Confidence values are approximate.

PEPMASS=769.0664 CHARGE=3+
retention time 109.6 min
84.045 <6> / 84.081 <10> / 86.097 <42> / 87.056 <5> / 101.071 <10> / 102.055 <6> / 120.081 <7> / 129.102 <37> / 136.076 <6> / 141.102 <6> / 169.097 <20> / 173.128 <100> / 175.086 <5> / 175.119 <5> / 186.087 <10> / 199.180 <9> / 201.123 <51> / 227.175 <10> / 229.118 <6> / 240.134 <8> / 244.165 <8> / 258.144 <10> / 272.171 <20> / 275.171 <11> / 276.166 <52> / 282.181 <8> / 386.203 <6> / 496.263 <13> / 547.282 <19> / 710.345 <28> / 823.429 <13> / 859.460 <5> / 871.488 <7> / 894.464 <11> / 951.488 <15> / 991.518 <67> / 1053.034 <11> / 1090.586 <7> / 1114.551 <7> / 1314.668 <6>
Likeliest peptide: SLGQW(ox)LQEEKVPAIYGVDTR (confidence 0.90)
Monoisotopic mass: 2304.1750 Da; Error: +1.0 ppm; Intensity explained: 81%; Bonds covered: 12 of 19; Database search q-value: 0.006; Protein: Carbamoyl-phosphate synthase [ammonia], mitochondrial (CPS1, P31327); Protein positions: 148-167; Taxon: Homo sapiens; Measured neutral mass: 2304.177 Da
Peaks accounted for: 84.045 (immonium E-H2O), 84.081 (immonium K-NH3), 86.097 (immonium L/I), 101.071 (immonium Q), 102.055 (immonium E), 136.076 (immonium Y), 141.102 (internal PA-CO), 169.097 (internal PA), 173.128 (a2), 175.119 (y1), 186.087 (internal GQ), 201.123 (b2), 240.134 (b3-H2O), 258.144 (b3), 276.166 (y2), 282.181 (internal PAI), 386.203 (b4), 496.263 (y9++), 547.282 (y5), 710.345 (y6), 823.429 (y7), 859.460 (y15++), 894.464 (y8), 951.488 (y16-H2O++), 991.518 (y9), 1053.034 (y18++), 1090.586 (y10), 1314.668 (b11)

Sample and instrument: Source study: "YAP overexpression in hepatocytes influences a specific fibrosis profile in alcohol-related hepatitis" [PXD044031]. The sample derives from Homo sapiens. The sample: material: liver tissue; extract: insoluble fraction (RIPA pellet re-extraction). The enzyme used for digestion was trypsin. Which instrument and fragmentation? Q Exactive Plus and HCD.